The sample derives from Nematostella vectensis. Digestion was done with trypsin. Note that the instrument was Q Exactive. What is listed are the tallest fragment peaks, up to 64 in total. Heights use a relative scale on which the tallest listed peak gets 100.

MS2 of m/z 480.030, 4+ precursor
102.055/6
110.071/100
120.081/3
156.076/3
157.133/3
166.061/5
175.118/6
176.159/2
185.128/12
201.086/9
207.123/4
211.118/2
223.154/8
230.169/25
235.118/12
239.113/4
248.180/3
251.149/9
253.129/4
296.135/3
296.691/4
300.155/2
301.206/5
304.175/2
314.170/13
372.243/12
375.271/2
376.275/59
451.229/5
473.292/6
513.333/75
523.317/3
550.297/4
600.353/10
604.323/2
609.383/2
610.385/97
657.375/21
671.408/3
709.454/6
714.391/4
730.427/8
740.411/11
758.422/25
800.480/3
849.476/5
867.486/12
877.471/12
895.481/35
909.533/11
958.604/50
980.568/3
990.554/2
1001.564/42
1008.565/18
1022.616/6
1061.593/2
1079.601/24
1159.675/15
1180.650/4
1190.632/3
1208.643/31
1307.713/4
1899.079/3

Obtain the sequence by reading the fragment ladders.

Neutral mass 1916.091 Da (precursor m/z 480.030, 4+).

For the y series, read from the C-terminus and start from water plus a proton (19.018):
y1 376.275: +357.257 = K(+229.16)
y2 513.333: +137.058 = H
y3 610.385: +97.052 = P
y4 709.454: +99.069 = V
y6 909.533: +200.079 = perhaps A + E (order unknown)
y7 1022.616: +113.083 = L/I
y8 1159.675: +137.059 = H
Delta mass, final y ion to intact peptide (MH+): 757.42 = residues not identified by this step

The b ions, taken from the N-terminus, build up from a proton (1.007):
b1 301.206: +300.199 = A with the terminal +229.16
b2 372.243: +71.037 = A
b4 600.353: +228.110 = perhaps D + L/I, or E + V, or M + P (order unknown)
b5 657.375: +57.022 = G
b6 758.422: +101.047 = T
b7 895.481: +137.059 = H
b8 1008.565: +113.084 = L/I
b9 1079.601: +71.036 = A
b10 1208.643: +129.042 = E
b11 1307.713: +99.070 = V
Gap from the last b ion to MH+ - H2O: 591.37 = residues not identified by this step

Putting the steps together: [TMT6plex]-AA[gap 228.110]GTHLAEVPHK[TMT6plex]. This is not a full sequence. L stands for leucine or isoleucine, which have the same mass.

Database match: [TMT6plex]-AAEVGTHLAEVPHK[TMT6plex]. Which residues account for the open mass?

228.110 = EV (calculated 228.111)
Total: 1916.089 Da calculated, 1916.091 Da from the precursor.

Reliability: firm, 99%
Peak assignments: 102.055 -> immonium E, 110.071 -> immonium H, 157.133 -> int LA-CO, 185.128 -> int LA, 201.086 -> int AE, 207.123 -> int PH-CO, 211.118 -> int TH-CO, 223.154 -> int HL-CO, 230.169 -> intact tag, 235.118 -> int PH, 239.113 -> int TH, 251.149 -> int HL, 296.135 -> int GTH, 300.155 -> int AEV, 301.206 -> b1, 314.170 -> int LAE, 372.243 -> b2, 376.275 -> y1, 451.229 -> int HLAE, 473.292 -> a3, 513.333 -> y2, 600.353 -> b4, 610.385 -> y3, 657.375 -> b5, 709.454 -> y4, 730.427 -> a6, 740.411 -> b6-H2O, 758.422 -> b6, 867.486 -> a7, 877.471 -> b7-H2O, 895.481 -> b7, 909.533 -> y6, 980.568 -> a8, 990.554 -> b8-H2O, 1008.565 -> b8, 1022.616 -> y7, 1061.593 -> b9-H2O, 1079.601 -> b9, 1159.675 -> y8, 1180.650 -> a10, 1190.632 -> b10-H2O, 1208.643 -> b10, 1307.713 -> b11